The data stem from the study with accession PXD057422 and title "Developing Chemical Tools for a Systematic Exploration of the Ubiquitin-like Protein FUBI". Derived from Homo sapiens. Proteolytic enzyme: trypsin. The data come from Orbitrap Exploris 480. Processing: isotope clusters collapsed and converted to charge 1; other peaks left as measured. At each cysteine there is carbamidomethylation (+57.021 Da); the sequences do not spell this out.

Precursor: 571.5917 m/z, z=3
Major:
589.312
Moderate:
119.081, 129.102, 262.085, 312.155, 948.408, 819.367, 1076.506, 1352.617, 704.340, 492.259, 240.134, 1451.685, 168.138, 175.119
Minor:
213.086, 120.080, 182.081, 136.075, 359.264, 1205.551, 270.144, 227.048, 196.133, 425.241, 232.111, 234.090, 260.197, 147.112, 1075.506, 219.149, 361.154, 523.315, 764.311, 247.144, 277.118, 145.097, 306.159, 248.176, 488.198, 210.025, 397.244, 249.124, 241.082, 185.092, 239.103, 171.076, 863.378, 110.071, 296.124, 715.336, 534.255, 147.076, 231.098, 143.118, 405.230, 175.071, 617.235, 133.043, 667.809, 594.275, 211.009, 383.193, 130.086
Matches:
1. TCVFEKEN(deam)DPSVMR	almost certain, 99%
Elemental formula: C71H113N19O26S2
Precursor error: -0.8 ppm
Precursor neutral mass: 1711.753 Da
Order not fixed by the main ion series: T1-C2
Peaks accounted for:
immonium F	120.080
immonium C(cam)	133.043
y1	175.119
internal-PS	185.092
internal-DP	213.086
internal-VF-CO	219.149
a2	234.090
internal-VF	247.144
internal-FE-CO	249.124
b2	262.085
internal-FE	277.118
y2	306.159
b3	361.154
y3	405.230
internal-KEN(deam)D	488.198
y4	492.259
internal-FEKE	534.255
y5	589.312
y10-H2O^2	594.275
y11-H2O^2	667.809
y6	704.340
y7	819.367
y8	948.408
y9	1076.506
y10	1205.551
y11	1352.617
y12	1451.685